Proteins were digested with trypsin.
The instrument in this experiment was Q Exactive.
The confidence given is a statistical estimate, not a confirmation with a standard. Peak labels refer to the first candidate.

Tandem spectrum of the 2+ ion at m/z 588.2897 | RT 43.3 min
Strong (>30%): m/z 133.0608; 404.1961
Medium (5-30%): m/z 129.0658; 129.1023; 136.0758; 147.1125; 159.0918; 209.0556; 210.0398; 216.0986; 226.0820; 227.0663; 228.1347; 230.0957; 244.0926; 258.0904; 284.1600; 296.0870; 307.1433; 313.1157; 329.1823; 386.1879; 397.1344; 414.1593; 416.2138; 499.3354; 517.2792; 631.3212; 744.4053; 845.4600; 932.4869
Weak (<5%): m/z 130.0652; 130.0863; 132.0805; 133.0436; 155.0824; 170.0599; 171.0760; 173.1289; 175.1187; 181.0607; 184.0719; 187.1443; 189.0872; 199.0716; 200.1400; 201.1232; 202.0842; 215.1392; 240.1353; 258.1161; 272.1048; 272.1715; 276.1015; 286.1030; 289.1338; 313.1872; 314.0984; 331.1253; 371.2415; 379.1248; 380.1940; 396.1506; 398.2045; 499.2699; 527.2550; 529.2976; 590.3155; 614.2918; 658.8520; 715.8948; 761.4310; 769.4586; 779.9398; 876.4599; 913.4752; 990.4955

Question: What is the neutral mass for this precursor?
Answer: The calculation (m/z − 1.00728) × 2 returns 1174.565 Da.

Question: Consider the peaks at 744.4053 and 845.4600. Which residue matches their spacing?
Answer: The difference is 101.0547, which corresponds to threonine (T), residue mass 101.0477.

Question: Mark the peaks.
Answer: [(147.1125, "y1 +K"), (307.1433, "y2 +C[Carbamidomethyl]"), (404.1961, "y3 +P"), (517.2792, "y4 +L"), (631.3212, "y5 +N"), (744.4053, "y6 +I"), (845.4600, "y7 +T"), (932.4869, "y8 +S"), (244.0926, "b2 +DQ"), (331.1253, "b3 +S"), (129.1023, "y1-H2O"), (130.0863, "y1-NH3"), (289.1338, "y2-H2O"), (386.1879, "y3-H2O"), (499.2699, "y4-H2O"), (614.2918, "y5-NH3"), (226.0820, "b2-H2O"), (227.0663, "b2-NH3"), (313.1157, "b3-H2O"), (314.0984, "b3-NH3"), (414.1593, "b4-H2O"), (216.0986, "a2"), (171.0760, "internal ST-H2O"), (187.1443, "internal TI-CO"), (189.0872, "internal ST"), (200.1400, "internal IN-CO"), (215.1392, "internal TI"), (228.1347, "internal IN"), (230.0957, "internal PC[Carbamidomethyl]-CO"), (258.0904, "internal PC[Carbamidomethyl]"), (329.1823, "internal TIN"), (416.2138, "internal STIN"), (133.0436, "imm. C(cam)")]

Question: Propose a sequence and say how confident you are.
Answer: DQSTINLPC[Carbamidomethyl]K
Confidence: almost certain
Alternatives: none found

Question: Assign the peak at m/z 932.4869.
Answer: The signal at m/z 932.4869 corresponds to y8, namely the last 8 residues (STINLPCK), charge 1+.

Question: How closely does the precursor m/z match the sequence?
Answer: Theory gives m/z 588.2899; the error is then -0.3 ppm.

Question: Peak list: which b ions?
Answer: b2 and b3.

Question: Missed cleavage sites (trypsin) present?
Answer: No.